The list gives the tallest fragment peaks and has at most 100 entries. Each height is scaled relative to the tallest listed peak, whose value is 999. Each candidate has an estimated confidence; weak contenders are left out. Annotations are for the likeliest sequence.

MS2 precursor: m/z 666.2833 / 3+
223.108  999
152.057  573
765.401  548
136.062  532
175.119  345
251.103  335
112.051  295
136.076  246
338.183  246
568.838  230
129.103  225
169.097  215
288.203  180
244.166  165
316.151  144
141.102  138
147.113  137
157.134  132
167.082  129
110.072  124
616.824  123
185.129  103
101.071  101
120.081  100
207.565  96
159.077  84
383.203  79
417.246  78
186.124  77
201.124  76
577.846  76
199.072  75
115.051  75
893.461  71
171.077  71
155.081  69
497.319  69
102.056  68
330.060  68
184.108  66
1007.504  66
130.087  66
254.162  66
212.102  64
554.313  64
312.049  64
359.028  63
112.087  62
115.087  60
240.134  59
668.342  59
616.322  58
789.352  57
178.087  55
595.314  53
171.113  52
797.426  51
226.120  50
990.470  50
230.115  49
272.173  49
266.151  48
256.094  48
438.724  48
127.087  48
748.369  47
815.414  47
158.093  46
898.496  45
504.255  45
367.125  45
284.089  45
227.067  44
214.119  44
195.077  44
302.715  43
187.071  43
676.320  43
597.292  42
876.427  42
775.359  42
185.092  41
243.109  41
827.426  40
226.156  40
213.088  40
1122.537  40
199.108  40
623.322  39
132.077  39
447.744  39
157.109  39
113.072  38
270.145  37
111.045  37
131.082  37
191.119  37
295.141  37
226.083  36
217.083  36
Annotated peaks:
175.119: y1 +R
288.203: y2 +L
417.246: y3 +E
668.342: y5 +NH
765.401: y6 +P
383.203: y6(2+)
893.461: y7 +Q
1007.504: y8 +N
504.255: y8(2+)
1122.537: y9 +D
597.292: y10(2+) +A
676.320: y12(2+) +GT
251.103: b2 +SY
157.109: y1-H2O
158.093: y1-NH3
748.369: y6-NH3
876.427: y7-NH3
438.724: y7-NH3(2+)
990.470: y8-NH3
775.359: y14-H3PO4(2+)
223.108: a2
212.102: internal-GTA-H2O
230.115: internal-GTA
101.071: imm. Q
102.056: imm. E
110.072: imm. H
112.087: imm. R-NH3
136.076: imm. Y
Likeliest peptide: SYVS(ph)EGTADNQPNHELR
Estimated confidence: 98%
Modifications: phosphorylation on S4 | Calculated monoisotopic mass: 1995.8324 Da | Mass error: -2.1 ppm | Cleavages seen: 11 of 16 | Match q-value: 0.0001 | From protein: Two-component system response regulator (NCU03164, Q7SEW7) | Position in protein: 963-979 | Species: Neurospora crassa | Residues the ladder does not order: S1-Y2, V3-E5, G6-T7, N13-H14

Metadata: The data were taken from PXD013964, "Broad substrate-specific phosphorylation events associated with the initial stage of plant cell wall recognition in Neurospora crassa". Source species: Neurospora crassa. Sample details: strain: FGSC 2489; genotype: wild type; medium: Vogel's salts, pre-grown on 2% sucrose; treatment: D-galacturonic acid + L-rhamnose; dose: 1 mM each; time: 2 minute; extract: IMAC phosphopeptide enrichment. Enzyme: trypsin. Instrument of acquisition: Q Exactive.